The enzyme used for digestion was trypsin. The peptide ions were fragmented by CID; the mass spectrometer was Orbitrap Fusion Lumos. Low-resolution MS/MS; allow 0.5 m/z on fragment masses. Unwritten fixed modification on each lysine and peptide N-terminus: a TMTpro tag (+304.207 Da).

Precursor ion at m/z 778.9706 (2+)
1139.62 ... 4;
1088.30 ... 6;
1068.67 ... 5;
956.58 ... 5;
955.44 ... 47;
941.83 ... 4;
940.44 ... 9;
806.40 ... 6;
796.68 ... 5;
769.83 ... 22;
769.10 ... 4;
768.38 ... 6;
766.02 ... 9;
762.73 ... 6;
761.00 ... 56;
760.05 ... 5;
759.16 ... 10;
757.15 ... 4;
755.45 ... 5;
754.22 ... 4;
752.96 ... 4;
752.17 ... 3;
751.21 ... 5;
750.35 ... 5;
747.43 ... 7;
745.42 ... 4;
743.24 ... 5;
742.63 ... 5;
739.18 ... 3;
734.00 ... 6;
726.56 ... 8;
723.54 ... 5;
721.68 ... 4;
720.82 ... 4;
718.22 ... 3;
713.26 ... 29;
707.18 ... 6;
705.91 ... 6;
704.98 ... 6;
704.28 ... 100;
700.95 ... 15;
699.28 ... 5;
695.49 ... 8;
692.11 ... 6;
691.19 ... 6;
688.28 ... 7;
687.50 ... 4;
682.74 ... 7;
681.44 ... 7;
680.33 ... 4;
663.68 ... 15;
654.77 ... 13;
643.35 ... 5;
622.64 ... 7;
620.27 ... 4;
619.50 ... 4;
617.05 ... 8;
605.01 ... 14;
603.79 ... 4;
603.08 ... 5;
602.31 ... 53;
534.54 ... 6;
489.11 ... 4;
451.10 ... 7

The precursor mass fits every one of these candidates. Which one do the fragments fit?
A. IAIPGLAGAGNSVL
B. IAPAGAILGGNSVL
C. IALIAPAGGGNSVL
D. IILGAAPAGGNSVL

A - IAIPGLAGAGNSVL.

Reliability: confident
Ion assignments: 688.28 is y8, 955.44 is y11, 1139.62 is y13, 602.31 is b3, 940.44 is b7, 1068.67 is b9, 681.44 is b4-H2O, 769.83 is prec-H2O++, 956.58 is y11 M+1